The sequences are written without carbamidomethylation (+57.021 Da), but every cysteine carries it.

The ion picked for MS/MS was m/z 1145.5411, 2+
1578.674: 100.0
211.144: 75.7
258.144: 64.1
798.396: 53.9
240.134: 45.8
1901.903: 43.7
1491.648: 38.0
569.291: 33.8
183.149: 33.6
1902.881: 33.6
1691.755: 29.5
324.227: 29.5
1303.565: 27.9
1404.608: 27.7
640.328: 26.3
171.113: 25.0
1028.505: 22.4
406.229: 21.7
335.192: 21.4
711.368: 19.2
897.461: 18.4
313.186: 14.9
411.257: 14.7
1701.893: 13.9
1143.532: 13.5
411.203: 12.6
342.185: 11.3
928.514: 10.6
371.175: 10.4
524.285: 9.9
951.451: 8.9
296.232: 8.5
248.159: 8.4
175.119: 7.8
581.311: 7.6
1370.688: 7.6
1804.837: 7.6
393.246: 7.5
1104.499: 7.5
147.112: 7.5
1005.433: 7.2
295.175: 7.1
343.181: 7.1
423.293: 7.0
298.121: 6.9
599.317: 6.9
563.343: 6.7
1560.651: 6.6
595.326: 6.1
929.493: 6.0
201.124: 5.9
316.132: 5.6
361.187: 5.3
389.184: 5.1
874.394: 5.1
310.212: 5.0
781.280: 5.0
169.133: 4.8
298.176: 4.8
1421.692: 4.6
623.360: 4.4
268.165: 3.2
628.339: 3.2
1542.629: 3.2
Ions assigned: y1 = 147.112, b2 = 171.113, int(PL-28) = 183.149, int(IS) = 201.124, int(PL) = 211.144, b3-18 = 240.134, y2 = 248.159, b3 = 258.144, int(SMP-18) = 298.121, int(SMP) = 316.132, int(PLI) = 324.227, y3 = 335.192, int(MPL) = 342.185, a4 = 361.187, b4-18 = 371.175, b4 = 389.184, y4 = 406.229, int(PLIS) = 411.257, y5 = 569.291, b6-18 = 581.311, b6 = 599.317, y6 = 640.328, y7 = 711.368, y8 = 798.396, y9 = 897.461, y18^2 = 951.451, y10 = 1028.505, y11 = 1143.532, y12 = 1303.565, y13 = 1404.608, y14 = 1491.648, y15-18 = 1560.651, y15 = 1578.674, y16 = 1691.755, y17 = 1804.837, y18 = 1901.903
Interpretation: VASMPLISSTCDMVSAAYASTK
Chance of being right: 0.99
PTMs: only the fixed ones
Molecular formula: C96H160N24O34S3
Backbone bonds with an ion: 20 of 21
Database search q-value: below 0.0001
From protein: Perilipin-3 (PLIN3, O60664)
Protein positions: 29-50
Protein's organism: Homo sapiens
Precursor neutral mass: 2289.068 Da

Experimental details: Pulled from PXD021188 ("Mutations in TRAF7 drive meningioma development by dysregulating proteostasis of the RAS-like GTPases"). Organism(s): Homo sapiens. Recorded for this sample: material: primary meningeal cells; extract: tryptic digest, total proteome. Protein digestion was performed with trypsin. Which instrument? Q Exactive HF.